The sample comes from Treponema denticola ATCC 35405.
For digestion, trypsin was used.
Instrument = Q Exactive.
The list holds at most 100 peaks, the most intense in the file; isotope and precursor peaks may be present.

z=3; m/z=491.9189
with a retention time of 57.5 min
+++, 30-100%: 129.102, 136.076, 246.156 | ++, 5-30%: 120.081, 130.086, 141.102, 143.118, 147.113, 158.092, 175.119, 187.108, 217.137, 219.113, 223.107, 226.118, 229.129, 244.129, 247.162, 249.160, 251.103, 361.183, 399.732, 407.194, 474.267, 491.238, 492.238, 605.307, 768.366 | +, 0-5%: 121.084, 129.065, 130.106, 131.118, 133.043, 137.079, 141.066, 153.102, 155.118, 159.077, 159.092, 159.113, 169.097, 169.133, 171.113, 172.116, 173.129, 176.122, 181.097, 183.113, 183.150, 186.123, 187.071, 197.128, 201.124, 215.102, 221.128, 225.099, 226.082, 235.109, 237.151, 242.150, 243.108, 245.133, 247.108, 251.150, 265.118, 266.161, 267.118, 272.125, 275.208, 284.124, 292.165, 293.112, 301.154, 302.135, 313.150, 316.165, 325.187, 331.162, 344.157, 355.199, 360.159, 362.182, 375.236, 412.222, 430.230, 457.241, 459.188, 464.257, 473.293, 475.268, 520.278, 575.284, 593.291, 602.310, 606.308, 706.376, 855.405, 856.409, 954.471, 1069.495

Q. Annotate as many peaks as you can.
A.
y1 +R 175.12
y2 +A 246.16
y3 +D 361.18
y3^2+ 181.10
y4 +L 474.27
y5 +M 605.31
y6 +Y 768.37
y7 +S 855.41
y8 +V 954.47
y9 +D 1069.50
b4 520.28
b6 +VS 706.38
y1-NH3 158.09
y2-NH3 229.13
y3-NH3 344.16
y4-NH3 457.24
a2 249.16
int(DA-CO) 159.08
int(VS-CO) 159.11
int(VS-H2O) 169.10
int(DA) 187.07
int(VS) 187.11
int(DV) 215.10
int(ML-CO) 217.14
int(SY-CO) 223.11
int(KD) 244.13
int(ML) 245.13
int(SY) 251.10
int(DVS-H2O) 284.12
int(YK) 292.17
int(DVS) 302.14
int(MLD) 360.16
int(YKD) 407.19
int(KDVS) 430.23
Imm-Y 136.08
Imm-Y iso1 137.08
y1 iso1 176.12
y2 iso1 247.16
y4 iso1 475.27
y5 iso1 606.31
y7 iso1 856.41

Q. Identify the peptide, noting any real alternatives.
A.
* LYKDVSYMLDAR - secure

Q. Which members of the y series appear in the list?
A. y1, y2, y3, y4, y5, y6, y7, y8 and y9.

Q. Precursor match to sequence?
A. Error in ppm: +1.0 (calculated m/z 491.9184).

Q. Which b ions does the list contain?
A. b4 and b6.

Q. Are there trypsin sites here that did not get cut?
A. 1 altogether: after K3.